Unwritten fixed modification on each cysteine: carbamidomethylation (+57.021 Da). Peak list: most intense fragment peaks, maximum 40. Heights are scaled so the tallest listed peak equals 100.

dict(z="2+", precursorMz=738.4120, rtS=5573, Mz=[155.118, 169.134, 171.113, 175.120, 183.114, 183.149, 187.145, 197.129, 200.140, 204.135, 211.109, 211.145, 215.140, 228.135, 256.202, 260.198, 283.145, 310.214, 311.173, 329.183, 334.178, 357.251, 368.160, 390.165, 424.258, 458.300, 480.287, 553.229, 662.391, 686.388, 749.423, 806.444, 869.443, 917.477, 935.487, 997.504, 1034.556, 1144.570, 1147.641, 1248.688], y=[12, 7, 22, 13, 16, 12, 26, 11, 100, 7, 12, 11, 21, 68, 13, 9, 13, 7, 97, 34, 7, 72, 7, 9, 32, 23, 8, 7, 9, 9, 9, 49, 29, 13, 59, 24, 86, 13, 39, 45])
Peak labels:
m/z 260.198: y2
m/z 357.251: y3
m/z 458.300: y4
m/z 662.391: y6
m/z 749.423: y7
m/z 806.444: y8
m/z 935.487: y9
m/z 1034.556: y10
m/z 1147.641: y11
m/z 1248.688: y12
m/z 228.135: b2
m/z 329.183: b3
m/z 917.477: y9-H2O
m/z 211.109: b2-NH3
m/z 311.173: b3-H2O
m/z 424.258: b4-H2O
m/z 200.140: a2
m/z 183.149: internal PL-CO
m/z 187.145: internal LT-CO
m/z 197.129: internal LT-H2O
m/z 211.145: internal PL
m/z 215.140: internal LT
Leading candidate: NLTIVEGSGFTPLK
Confidence: near certain
Modified residues: none | Molecular formula: C67H110N16O21 | Error: +4.3 ppm | Bonds covered: 10 of 13 | Protein match: 26S proteasome non-ATPase regulatory subunit 1 (A0A8R2AM35) | Organism: Bombyx mori | Observed mass: 1474.809 Da | Order not shown by the fragments: N1-L2, G9-F10, L13-K14
Further peaks fit a co-eluting peptide: VAYFGAPEYYLGK/2 at m/z 739.37, with b2 171.113, y2 204.135, b3 334.178, y4 480.287, y7 869.443, y9 997.504, y10 1144.570

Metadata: The sample material stems from Bombyx mori. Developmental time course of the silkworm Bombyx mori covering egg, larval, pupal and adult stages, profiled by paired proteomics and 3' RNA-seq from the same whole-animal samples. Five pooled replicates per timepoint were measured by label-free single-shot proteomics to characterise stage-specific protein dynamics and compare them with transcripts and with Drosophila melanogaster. Sample conditions: material: whole animal; time: pupa, day 3 post-pupation; stage: pupa. Enzymatic digestion was performed using trypsin. The instrument was Orbitrap Exploris 480, and the fragmentation method was HCD.